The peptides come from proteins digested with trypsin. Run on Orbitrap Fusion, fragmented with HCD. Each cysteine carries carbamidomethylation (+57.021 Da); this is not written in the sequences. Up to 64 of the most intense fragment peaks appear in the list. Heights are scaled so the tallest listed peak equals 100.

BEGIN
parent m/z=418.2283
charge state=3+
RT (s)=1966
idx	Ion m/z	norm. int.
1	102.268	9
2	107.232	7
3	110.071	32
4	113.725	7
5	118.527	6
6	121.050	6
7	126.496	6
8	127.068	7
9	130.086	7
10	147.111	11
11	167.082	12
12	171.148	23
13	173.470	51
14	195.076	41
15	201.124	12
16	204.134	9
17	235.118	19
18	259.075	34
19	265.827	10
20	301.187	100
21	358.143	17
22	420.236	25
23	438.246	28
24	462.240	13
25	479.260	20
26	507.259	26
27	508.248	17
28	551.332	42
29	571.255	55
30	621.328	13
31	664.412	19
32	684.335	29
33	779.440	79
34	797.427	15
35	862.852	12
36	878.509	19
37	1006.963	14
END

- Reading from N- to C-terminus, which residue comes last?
  Residue: lysine (K).

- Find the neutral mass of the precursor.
  The calculation (m/z − 1.00728) × 3 returns 1251.663 Da.

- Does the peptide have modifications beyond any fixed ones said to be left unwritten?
  Yes. What should be reported: oxidation on M2.

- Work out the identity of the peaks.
  147.111 y1 +K | 204.134 y2 +G | 301.187 y3 +P | 438.246 y4 +H | 551.332 y5 +L | 664.412 y6 +I | 779.440 y7 +D | 878.509 y8 +V | 130.086 y1-17 | 420.236 y4-18 | 259.075 b2-17 | 358.143 b3-17 | 571.255 b5-18 | 684.335 b6-18 | 797.427 b7-18 | 235.118 internal HP | 479.260 internal DILH | 110.071 Imm-H

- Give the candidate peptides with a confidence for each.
  QM[+15.9949]VVDILHPGK (prob. 0.99)

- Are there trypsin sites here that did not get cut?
  Zero.

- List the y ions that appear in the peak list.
  y1, y2, y3, y4, y5, y6, y7 and y8.